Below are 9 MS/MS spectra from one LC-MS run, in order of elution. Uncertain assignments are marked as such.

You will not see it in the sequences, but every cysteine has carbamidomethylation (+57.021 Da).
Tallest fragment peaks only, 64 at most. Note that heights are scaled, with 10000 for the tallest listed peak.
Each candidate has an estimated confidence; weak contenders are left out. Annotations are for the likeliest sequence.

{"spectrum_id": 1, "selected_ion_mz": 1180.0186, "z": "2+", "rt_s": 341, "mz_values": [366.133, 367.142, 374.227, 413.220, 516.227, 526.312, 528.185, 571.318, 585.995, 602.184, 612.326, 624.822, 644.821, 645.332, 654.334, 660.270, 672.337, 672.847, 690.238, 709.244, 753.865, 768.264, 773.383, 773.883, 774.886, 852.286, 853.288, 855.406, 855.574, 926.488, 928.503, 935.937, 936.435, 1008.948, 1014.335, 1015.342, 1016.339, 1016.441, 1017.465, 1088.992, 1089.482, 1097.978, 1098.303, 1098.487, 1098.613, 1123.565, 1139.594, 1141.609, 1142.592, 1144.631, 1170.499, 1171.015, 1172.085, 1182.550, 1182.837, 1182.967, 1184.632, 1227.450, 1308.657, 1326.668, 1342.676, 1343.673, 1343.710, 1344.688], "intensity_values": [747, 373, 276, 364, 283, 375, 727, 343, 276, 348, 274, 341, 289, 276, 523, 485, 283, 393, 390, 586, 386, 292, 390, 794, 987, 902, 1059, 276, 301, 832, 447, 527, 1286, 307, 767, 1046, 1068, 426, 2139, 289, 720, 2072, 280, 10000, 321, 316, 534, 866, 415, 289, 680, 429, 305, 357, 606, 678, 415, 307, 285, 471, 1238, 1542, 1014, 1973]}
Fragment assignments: none made
Possible peptides: no reliable match

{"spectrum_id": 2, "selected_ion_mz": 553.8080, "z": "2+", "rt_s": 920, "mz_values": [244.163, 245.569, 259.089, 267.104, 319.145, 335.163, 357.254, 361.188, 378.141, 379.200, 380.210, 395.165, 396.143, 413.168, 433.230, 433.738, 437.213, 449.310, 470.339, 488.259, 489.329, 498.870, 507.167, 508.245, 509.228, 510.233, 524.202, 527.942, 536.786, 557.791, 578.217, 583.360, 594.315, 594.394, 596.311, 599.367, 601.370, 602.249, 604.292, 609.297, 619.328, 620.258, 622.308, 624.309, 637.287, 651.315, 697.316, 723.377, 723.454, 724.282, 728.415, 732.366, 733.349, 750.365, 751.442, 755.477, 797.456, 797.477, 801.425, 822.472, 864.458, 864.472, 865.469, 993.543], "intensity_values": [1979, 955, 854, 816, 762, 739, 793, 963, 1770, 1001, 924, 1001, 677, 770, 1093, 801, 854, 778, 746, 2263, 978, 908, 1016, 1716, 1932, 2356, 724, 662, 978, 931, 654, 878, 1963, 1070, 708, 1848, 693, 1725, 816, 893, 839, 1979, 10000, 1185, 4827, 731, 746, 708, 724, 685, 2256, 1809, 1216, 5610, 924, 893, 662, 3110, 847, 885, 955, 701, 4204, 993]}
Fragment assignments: none made
Possible peptides: unidentified

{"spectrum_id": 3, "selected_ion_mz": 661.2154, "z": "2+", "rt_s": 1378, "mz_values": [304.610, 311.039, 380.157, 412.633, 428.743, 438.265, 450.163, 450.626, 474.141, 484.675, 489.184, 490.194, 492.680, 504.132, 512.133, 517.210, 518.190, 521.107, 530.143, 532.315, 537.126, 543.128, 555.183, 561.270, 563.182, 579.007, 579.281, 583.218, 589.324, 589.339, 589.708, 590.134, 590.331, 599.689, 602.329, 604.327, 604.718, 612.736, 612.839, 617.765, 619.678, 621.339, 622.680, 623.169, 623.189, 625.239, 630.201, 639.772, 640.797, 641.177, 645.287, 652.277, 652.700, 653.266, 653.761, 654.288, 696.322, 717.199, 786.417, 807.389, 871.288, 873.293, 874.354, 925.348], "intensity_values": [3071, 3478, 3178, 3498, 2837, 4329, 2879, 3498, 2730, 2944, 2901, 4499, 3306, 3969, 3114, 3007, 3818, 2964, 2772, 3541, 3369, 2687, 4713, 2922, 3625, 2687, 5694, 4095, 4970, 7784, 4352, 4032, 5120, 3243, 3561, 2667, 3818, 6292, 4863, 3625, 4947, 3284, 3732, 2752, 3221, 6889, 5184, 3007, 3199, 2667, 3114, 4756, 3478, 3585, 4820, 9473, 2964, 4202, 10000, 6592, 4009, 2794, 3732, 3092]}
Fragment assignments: none made
Possible peptides: no reliable match

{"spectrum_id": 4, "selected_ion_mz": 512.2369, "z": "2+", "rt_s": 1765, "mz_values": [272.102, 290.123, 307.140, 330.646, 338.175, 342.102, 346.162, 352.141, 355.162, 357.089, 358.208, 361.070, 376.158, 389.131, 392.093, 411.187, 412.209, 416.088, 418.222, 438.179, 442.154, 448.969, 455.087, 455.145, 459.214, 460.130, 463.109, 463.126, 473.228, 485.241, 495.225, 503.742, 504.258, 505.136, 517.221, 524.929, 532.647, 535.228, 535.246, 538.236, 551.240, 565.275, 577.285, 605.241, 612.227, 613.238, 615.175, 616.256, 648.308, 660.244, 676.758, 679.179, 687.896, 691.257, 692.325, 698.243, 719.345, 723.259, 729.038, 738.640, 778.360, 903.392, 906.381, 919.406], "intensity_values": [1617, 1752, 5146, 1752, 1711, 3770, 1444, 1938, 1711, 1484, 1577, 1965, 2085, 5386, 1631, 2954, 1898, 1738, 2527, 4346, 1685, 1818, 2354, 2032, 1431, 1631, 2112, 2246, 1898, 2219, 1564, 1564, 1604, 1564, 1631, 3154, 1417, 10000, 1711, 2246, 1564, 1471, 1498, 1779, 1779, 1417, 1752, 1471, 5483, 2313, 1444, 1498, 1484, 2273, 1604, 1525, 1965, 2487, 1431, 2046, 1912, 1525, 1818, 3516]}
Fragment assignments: 535.23 is y4, 648.31 is y5, 307.14 is y2, 438.18 is y3, 376.16 is b3, 517.22 is y4-H2O
Possible peptides:
1) NFNLPMCK (about even)

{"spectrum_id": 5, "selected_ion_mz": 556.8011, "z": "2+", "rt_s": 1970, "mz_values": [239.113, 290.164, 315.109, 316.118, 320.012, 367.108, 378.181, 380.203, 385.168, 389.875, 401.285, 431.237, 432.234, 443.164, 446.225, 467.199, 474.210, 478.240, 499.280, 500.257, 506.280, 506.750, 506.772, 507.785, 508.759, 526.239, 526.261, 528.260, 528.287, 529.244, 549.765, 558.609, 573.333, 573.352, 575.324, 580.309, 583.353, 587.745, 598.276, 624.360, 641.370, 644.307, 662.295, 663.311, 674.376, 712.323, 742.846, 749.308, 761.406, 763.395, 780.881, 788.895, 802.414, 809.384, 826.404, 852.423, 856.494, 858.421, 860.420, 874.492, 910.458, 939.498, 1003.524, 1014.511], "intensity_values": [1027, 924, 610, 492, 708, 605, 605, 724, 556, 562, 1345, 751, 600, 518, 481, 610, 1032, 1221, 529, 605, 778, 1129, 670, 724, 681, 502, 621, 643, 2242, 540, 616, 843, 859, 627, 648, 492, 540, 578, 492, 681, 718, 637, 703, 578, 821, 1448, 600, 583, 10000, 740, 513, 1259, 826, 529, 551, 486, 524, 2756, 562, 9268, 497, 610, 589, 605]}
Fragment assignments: none made
Possible peptides: unknown

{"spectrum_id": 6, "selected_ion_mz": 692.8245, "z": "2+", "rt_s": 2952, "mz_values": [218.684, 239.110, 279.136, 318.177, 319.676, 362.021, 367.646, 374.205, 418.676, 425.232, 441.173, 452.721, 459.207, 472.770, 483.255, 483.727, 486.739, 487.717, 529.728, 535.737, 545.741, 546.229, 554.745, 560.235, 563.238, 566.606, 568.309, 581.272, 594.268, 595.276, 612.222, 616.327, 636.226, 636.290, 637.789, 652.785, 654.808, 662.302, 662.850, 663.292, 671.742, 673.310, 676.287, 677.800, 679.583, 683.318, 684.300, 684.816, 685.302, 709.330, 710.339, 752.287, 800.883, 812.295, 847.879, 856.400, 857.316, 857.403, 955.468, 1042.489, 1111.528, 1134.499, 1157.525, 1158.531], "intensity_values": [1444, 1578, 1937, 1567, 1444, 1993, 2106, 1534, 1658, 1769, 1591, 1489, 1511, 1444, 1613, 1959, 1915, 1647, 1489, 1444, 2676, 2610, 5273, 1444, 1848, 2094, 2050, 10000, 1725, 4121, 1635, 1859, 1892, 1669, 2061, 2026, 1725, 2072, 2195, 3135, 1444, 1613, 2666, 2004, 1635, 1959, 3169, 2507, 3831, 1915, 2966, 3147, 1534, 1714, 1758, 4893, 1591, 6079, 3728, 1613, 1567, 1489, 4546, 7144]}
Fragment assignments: none made
Possible peptides: unknown

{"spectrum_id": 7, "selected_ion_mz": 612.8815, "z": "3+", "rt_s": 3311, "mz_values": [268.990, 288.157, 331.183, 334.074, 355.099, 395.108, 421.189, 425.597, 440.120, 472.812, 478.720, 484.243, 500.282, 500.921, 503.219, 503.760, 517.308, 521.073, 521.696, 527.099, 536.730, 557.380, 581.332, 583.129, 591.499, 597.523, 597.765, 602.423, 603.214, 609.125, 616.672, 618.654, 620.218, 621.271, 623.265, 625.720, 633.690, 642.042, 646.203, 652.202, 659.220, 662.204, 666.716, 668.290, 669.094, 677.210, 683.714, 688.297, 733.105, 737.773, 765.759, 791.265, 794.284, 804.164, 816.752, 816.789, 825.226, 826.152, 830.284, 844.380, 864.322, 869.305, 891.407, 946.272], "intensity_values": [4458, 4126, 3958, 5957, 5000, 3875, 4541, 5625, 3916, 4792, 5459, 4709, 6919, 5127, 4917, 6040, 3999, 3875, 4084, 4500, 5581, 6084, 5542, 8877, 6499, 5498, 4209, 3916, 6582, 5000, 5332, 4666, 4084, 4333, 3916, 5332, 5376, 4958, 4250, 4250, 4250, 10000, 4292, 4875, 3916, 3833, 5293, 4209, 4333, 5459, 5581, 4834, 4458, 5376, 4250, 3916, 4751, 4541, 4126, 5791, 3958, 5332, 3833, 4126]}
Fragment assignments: none made
Possible peptides: not identified

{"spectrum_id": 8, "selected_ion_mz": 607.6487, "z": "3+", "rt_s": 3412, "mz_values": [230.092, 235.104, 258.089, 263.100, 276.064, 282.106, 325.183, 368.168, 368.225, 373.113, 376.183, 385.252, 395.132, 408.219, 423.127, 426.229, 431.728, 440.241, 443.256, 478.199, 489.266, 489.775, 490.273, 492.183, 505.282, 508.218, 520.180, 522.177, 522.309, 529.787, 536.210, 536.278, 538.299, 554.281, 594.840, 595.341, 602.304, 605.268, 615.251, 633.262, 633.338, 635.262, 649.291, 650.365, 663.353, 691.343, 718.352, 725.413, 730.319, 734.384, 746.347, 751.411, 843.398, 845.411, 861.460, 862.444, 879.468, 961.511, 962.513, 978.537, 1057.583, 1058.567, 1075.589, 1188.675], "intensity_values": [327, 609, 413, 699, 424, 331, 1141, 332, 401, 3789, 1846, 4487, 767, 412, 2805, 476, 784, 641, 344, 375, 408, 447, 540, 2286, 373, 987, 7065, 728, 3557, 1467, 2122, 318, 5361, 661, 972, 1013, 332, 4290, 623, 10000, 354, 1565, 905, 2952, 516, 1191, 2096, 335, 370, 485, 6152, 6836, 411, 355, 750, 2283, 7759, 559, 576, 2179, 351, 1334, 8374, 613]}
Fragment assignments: none made
Possible peptides: no peptide assigned

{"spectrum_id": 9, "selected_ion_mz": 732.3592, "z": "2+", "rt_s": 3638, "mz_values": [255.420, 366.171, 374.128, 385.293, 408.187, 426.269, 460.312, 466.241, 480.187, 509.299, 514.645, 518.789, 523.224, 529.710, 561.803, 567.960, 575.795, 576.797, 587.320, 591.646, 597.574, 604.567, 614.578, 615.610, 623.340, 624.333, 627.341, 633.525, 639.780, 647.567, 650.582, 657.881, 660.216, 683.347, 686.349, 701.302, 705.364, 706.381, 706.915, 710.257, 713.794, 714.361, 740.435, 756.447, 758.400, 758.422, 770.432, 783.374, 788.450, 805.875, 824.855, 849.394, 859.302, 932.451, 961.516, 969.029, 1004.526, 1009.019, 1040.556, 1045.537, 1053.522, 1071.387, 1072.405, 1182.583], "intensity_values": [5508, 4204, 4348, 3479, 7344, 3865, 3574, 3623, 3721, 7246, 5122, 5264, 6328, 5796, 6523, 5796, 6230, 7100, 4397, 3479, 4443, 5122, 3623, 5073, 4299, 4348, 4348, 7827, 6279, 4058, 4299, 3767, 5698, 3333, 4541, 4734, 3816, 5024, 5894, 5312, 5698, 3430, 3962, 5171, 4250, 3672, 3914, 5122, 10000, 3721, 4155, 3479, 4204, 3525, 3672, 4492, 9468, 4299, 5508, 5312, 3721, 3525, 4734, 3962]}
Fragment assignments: none made
Possible peptides: unidentified

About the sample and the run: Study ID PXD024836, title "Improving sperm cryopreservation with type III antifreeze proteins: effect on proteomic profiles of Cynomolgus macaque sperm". Experimental condition: organism: Macaca fascicularis; material: sperm. Protein digestion was performed with trypsin. Analysis was carried out on timsTOF Pro.